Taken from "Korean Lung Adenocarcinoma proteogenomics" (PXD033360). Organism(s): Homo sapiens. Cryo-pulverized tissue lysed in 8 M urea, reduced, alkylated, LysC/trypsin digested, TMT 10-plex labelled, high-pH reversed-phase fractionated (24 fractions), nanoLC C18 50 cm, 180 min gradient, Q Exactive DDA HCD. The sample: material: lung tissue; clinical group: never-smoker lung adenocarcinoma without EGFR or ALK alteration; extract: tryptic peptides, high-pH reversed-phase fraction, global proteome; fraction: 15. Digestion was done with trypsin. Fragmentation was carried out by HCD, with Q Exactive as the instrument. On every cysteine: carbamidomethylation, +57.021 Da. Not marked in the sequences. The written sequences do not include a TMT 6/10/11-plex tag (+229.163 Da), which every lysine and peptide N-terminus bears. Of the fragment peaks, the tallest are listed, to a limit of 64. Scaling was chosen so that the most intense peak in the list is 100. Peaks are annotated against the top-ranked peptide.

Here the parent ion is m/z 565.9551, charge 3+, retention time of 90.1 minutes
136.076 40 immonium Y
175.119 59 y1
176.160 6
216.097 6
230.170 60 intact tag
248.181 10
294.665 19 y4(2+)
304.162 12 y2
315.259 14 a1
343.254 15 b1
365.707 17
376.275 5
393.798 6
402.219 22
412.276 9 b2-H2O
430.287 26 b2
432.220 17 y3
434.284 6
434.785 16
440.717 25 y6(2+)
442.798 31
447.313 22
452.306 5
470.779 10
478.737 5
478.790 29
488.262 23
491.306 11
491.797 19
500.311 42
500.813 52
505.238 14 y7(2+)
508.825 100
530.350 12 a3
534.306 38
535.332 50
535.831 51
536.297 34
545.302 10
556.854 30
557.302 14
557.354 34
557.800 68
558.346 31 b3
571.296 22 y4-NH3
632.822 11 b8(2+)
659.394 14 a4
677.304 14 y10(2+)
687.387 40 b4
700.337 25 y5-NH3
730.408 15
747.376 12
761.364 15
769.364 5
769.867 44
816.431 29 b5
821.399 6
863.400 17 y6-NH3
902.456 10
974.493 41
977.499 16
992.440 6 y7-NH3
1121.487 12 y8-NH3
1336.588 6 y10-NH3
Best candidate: LSQEEYERQER (very high)
Bond coverage: 9 of 10 | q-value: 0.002 | Source protein: Transport and Golgi organization protein 1 homolog (MIA3, Q5JRA6) | Residues: 1538-1548 | Taxon: Homo sapiens | Measured neutral mass: 1694.843 Da | Order not fixed by the main ion series: Y6-E7